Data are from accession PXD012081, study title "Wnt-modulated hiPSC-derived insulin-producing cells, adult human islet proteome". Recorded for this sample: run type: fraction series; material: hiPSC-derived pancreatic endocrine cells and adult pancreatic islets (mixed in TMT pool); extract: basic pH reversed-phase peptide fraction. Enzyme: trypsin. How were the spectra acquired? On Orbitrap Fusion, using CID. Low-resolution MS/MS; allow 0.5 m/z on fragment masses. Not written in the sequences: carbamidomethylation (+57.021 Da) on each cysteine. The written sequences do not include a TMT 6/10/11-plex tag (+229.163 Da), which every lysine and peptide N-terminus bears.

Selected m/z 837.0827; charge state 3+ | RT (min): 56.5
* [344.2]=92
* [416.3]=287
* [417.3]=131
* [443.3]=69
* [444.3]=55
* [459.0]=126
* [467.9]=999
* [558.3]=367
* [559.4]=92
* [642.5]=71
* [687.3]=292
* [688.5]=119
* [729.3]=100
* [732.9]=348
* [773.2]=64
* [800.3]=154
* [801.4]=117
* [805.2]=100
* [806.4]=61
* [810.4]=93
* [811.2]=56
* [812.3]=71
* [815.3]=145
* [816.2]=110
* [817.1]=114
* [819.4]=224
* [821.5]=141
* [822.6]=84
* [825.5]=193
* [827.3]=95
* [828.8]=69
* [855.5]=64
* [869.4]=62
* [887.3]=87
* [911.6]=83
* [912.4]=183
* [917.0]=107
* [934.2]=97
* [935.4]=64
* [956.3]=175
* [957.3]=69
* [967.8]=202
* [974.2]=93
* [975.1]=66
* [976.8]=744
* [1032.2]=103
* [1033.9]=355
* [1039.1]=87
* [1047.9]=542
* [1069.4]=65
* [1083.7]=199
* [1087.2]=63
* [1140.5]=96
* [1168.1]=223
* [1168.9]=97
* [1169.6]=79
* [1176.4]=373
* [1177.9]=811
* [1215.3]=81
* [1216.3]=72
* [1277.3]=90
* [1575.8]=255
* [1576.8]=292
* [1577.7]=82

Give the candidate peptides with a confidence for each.
NVDELSSLQSSADTSSSRPGSR
Match confidence: 0.99

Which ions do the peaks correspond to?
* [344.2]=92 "b1"
* [416.3]=287 "y4"
* [417.3]=131 "unassigned"
* [443.3]=69 "b2"
* [444.3]=55 "unassigned"
* [459.0]=126 "unassigned"
* [467.9]=999 "y9^2"
* [558.3]=367 "b3"
* [559.4]=92 "b3 isotope"
* [642.5]=71 "y6-NH3"
* [687.3]=292 "b4"
* [688.5]=119 "b4 isotope"
* [729.3]=100 "y7-NH3"
* [732.9]=348 "unassigned"
* [773.2]=64 "unassigned"
* [800.3]=154 "b5"
* [801.4]=117 "unassigned"
* [805.2]=100 "unassigned"
* [806.4]=61 "unassigned"
* [810.4]=93 "unassigned"
* [811.2]=56 "unassigned"
* [812.3]=71 "y16^2"
* [815.3]=145 "unassigned"
* [816.2]=110 "unassigned"
* [817.1]=114 "unassigned"
* [819.4]=224 "unassigned"
* [821.5]=141 "unassigned"
* [822.6]=84 "unassigned"
* [825.5]=193 "unassigned"
* [827.3]=95 "unassigned"
* [828.8]=69 "unassigned"
* [855.5]=64 "y17^2"
* [869.4]=62 "b6-H2O"
* [887.3]=87 "b6"
* [911.6]=83 "unassigned"
* [912.4]=183 "y18^2"
* [917.0]=107 "b16-H2O^2"
* [934.2]=97 "y9"
* [935.4]=64 "unassigned"
* [956.3]=175 "b7-H2O"
* [957.3]=69 "b7-H2O isotope"
* [967.8]=202 "unassigned"
* [974.2]=93 "unassigned"
* [975.1]=66 "unassigned"
* [976.8]=744 "y19^2"
* [1032.2]=103 "unassigned"
* [1033.9]=355 "y20^2"
* [1039.1]=87 "unassigned"
* [1047.9]=542 "b18^2"
* [1069.4]=65 "unassigned"
* [1083.7]=199 "y21^2"
* [1087.2]=63 "b19-H2O^2"
* [1140.5]=96 "unassigned"
* [1168.1]=223 "b21^2"
* [1168.9]=97 "unassigned"
* [1169.6]=79 "unassigned"
* [1176.4]=373 "unassigned"
* [1177.9]=811 "unassigned"
* [1215.3]=81 "unassigned"
* [1216.3]=72 "unassigned"
* [1277.3]=90 "unassigned"
* [1575.8]=255 "b13"
* [1576.8]=292 "b13 isotope"
* [1577.7]=82 "unassigned"

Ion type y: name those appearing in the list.
y4, y9, y16, y17, y18, y19, y20 and y21.

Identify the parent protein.
Zinc finger protein 592 (ZNF592, Q92610), residues 920 to 941.

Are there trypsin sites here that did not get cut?
No site was missed.